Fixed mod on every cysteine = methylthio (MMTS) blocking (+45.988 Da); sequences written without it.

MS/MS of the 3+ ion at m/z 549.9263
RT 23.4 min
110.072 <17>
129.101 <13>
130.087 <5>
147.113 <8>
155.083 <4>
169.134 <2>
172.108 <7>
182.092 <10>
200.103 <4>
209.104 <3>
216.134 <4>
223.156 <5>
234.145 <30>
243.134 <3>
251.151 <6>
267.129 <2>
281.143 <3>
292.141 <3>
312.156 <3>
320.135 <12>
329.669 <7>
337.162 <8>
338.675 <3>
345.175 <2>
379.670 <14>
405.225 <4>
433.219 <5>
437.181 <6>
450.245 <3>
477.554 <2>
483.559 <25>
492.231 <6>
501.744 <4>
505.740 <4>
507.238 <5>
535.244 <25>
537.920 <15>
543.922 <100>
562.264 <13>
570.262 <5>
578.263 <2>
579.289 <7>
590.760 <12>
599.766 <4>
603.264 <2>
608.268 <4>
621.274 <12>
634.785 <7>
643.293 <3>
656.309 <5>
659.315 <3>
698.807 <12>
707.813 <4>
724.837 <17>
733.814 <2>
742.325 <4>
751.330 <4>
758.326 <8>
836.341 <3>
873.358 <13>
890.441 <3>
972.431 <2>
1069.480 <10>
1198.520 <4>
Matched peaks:
y1 +K	147.113
y2 +S	234.145
y4 +EE	492.231
y5 +E	621.274
y6 +H	758.326
y6++	379.670
y7 +D	873.358
y7++	437.181
y8 +V	972.431
y9 +P	1069.480
y9++	535.244
y10 +E	1198.520
y10++	599.766
y11++ +I	656.309
y12++ +H	724.837
y12+++	483.559
y13+++ +A	507.238
b2 +QA	200.103
b3 +H	337.162
b4 +I	450.245
b5 +E	579.289
b6++ +P	338.675
b8 +VD	890.441
b11++ +HEE	643.293
b12++ +E	707.813
b13++ +S	751.330
y1-H2O	129.101
y1-NH3	130.087
y2-H2O	216.134
y3-H2O	345.175
y5-H2O	603.264
y10-H2O++	590.760
b2-H2O	182.092
b3-NH3	320.135
b4-NH3	433.219
b5-NH3	562.264
b5-H2O++	281.143
b6-NH3	659.315
b6-H2O++	329.669
b9-NH3++	505.740
b10-NH3++	570.262
b11-NH3++	634.785
b12-H2O++	698.807
b13-H2O++	742.325
a2	172.108
p-H2O+++	543.922
internal AH	209.104
internal HI-CO	223.156
internal IE	243.134
internal HI	251.151
internal PVD	312.156
imm H	110.072
Candidate: QAHIEPVDHEEESK, 99%
Modified residues: none | Precursor mass error: +2.1 ppm | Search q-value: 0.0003 | Source protein: H-type lectin domain-containing protein (POCTA_138.1.T0170232, A0A8S1SWW9) | Position in protein: 212-225 | Observed mass: 1646.757 Da

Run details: The sample originates from Paramecium triaurelia. The sample: strain: 51; material: whole cells; time: about 1.5 h before onset of autogamy; extract: anti-FLAG immunoprecipitation. The peptides come from proteins digested with trypsin. Mass spectrometer used: LTQ Orbitrap Elite.